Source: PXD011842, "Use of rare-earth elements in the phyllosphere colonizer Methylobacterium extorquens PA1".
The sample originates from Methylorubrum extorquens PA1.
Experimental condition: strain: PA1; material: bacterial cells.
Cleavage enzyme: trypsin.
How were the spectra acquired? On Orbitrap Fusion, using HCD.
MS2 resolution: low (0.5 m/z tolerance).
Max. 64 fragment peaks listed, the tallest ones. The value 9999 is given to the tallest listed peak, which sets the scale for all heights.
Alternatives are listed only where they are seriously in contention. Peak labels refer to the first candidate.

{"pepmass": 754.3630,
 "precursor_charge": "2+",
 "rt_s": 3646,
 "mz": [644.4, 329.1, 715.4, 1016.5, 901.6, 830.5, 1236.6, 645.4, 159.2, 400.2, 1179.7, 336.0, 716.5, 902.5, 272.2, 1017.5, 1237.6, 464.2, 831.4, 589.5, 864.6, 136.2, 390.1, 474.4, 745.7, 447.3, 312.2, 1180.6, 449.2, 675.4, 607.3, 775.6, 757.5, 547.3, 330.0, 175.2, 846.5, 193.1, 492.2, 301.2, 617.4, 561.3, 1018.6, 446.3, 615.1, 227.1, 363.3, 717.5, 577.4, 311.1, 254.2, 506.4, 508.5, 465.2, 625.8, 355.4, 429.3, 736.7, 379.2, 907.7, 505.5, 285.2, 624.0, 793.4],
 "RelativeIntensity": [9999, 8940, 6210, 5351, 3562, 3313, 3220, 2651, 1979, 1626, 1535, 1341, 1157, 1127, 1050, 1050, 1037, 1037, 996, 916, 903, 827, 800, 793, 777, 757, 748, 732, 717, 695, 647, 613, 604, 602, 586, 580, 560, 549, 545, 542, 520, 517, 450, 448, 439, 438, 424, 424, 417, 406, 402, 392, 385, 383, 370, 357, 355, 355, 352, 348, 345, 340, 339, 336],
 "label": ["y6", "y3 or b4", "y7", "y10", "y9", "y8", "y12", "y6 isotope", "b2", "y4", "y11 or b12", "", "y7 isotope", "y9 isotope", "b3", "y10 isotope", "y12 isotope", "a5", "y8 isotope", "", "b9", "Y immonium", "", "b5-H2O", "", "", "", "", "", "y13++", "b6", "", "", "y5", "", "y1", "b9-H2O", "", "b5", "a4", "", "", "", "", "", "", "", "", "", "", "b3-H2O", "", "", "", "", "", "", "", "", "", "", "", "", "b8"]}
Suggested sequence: TGLGYDADAPFAPGR, probability 0.99
Modified residues: none; Chemical formula: C67H98N18O22; Monoisotopic mass: 1506.7103 Da; Mass error: +0.8 ppm; Matched intensity: 78%; Bonds covered: 10 of 14; Protein's organism: Methylorubrum extorquens; Observed mass: 1506.711 Da